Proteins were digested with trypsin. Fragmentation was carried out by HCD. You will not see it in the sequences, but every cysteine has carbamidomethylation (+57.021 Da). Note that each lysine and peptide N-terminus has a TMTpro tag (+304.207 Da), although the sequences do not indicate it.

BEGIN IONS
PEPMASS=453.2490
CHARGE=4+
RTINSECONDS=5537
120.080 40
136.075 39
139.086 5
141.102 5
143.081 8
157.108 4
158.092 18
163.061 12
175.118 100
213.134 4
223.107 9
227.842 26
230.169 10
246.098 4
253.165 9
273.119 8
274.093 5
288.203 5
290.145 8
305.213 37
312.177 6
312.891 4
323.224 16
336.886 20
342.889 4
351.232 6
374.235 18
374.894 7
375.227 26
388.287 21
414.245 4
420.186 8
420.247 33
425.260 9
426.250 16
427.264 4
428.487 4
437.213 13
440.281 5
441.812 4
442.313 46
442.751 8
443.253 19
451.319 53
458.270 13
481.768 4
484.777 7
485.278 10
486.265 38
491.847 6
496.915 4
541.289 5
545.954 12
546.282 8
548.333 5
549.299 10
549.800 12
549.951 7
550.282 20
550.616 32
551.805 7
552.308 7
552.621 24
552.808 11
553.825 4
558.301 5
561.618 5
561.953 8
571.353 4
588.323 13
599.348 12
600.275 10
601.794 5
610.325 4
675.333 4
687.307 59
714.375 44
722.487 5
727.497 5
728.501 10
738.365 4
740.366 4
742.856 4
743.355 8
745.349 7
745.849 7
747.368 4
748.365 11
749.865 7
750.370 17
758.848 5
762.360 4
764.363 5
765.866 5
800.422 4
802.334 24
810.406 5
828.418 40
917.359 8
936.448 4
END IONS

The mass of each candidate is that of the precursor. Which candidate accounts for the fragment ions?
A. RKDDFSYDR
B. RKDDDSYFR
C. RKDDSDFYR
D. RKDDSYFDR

D; RKDDSYFDR. b and y ions matched in the spectrum: 9 for A, 8 for B, 9 for C and 11 for D.

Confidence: secure, 99%
Fragment matches: {"120.080": "immonium F", "136.075": "immonium Y", "157.108": "y1-H2O", "158.092": "y1-NH3", "175.118": "y1", "273.119": "y2-NH3", "290.145": "y2", "305.213": "intact tag", "336.886": "b3³⁺", "375.227": "b4³⁺", "420.186": "y3-NH3", "437.213": "y3", "545.954": "b8³⁺", "553.825": "b4-NH3²⁺", "600.275": "y4", "675.333": "y8²⁺", "687.307": "y5", "802.334": "y6", "917.359": "y7"}